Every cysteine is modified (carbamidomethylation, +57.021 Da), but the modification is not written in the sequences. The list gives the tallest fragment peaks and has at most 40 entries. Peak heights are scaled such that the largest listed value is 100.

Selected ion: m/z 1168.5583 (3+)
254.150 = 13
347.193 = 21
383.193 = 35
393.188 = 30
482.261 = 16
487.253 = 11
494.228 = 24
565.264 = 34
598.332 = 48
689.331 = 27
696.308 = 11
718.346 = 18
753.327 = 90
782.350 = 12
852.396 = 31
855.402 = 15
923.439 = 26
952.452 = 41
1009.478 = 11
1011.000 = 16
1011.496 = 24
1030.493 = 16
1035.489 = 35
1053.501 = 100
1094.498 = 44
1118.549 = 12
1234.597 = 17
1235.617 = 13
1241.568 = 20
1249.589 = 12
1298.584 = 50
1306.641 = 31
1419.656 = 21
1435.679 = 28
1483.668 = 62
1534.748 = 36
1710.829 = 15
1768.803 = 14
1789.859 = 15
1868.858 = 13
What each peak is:
- 347.193: y_3
- 494.228: y_4
- 565.264: y_5
- 696.308: y_6
- 753.327: y_7
- 852.396: y_8
- 923.439: y_9
- 1094.498: y_11
- 1241.568: y_12
- 1298.584: y_13
- 1483.668: y_15
- 1868.858: y_19
- 393.188: b_4
- 782.350: b_7
- 952.452: b_9
- 1053.501: b_10
- 1306.641: b_13
- 1435.679: b_14
- 718.346: b_14²⁺
- 1534.748: b_15
- 1011.000: b_20²⁺
- 689.331: y_7-CH4SO
- 1030.493: y_11-CH4SO
- 1234.597: y_13-CH4SO
- 1035.489: b_10-H2O
- 254.150: internal PGV
- 383.193: internal PGVE
- 482.261: internal PGVEV
- 1011.496: b_20²⁺ 13C
Hits:
  TPGHPEYGLTPGVEVTTGNLGQGFGNAVGMAM(+15.99)AEK: very high
Modified residues: oxidation on M32; Calculated mass: 3502.6497 Da; Precursor mass error: +1.0 ppm; Share of listed intensity explained: 83%; Bonds covered: 19 of 34; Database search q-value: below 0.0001; Protein: Transketolase (tkt, O67642); Position in protein: 127-161; Taxon: Aquifex aeolicus; Observed mass: 3502.653 Da; Order not shown by the fragments: T1-H4, P5-Y7, G8-L9, P11-V13, T17-L20, G21-Q22, G25-N26, A33-K35

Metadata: Species sampled: Aquifex aeolicus. Recorded for this sample: strain: VF5; material: cells; medium: SME mineral medium with thiosulfate under H2/CO2; time: late exponential phase; extract: total protein extract (5% SDS), S-Trap digestion. Digest: trypsin. Instrument: Q Exactive, HCD.